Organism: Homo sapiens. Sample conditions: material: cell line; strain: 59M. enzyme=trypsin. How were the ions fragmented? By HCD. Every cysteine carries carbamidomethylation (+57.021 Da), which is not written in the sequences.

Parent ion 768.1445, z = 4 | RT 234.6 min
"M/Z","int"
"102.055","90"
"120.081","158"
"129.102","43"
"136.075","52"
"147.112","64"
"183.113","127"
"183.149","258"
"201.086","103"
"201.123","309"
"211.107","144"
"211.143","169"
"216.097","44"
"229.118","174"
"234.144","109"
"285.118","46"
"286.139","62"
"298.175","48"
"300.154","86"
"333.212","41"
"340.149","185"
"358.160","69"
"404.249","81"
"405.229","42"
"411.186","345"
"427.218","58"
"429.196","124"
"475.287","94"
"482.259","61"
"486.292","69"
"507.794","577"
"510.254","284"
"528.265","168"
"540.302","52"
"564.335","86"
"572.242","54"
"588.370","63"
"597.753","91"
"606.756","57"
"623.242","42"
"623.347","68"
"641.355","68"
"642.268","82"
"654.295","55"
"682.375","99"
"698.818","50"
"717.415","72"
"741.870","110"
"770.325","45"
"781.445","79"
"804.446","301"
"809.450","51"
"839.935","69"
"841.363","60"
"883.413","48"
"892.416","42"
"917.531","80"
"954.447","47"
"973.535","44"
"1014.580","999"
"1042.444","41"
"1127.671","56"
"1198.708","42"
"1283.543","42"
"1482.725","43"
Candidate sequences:
- EVEAVIPDHCIFASNTSALPISEIAAVSK isolated at M+1 (90%)
Theoretical neutral mass: 3067.5536 Da
Backbone bonds with an ion: 18 of 28
Species: Homo sapiens
Identified fragments: y1 147.11; y2 234.14; y3 333.21; y4 404.25; y5 475.29; y6 588.37; y7 717.42; y8 804.45; y9 917.53; y10 1014.58; y10++ 507.79; y11 1127.67; y11++ 564.34; y12 1198.71; b2 229.12; b3 358.16; b4 429.20; b5 528.27; b6 641.36; b16++ 892.42; y1-H2O 129.10; b2-H2O 211.11; b3-H2O 340.15; b4-H2O 411.19; b5-H2O 510.25; b16-H2O++ 883.41; a1 102.06; a2 201.12; int IP-CO 183.15; int EA 201.09; int IP 211.14; int NT 216.10; int PIS 298.18; int VEA 300.15; int PISE 427.22; int PISEI 540.30; int PDHCIF 770.33; immonium F 120.08